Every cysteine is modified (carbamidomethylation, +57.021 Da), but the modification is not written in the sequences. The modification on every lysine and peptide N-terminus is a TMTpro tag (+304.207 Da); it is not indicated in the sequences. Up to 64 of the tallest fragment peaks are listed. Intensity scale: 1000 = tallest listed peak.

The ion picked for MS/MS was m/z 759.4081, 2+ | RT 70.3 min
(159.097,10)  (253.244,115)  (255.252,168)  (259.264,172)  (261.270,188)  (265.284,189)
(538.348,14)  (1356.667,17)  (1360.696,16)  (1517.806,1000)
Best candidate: SGETWDSK (possible, 60%)
Neutral mass: 1516.802 Da
Fragment annotation: y2 = 538.348 | prec = 1517.806

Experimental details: Sample from Cricetulus griseus. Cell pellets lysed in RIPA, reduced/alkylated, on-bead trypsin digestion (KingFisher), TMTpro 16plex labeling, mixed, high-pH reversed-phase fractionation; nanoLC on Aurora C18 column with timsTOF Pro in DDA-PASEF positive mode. Sample details: run type: fraction series; strain: CHO-K1 GS; material: cells; extract: tryptic peptides, high pH reversed-phase fraction; fraction: fraction 2. Peptides were produced with trypsin as the protease. Source instrument: timsTOF Pro.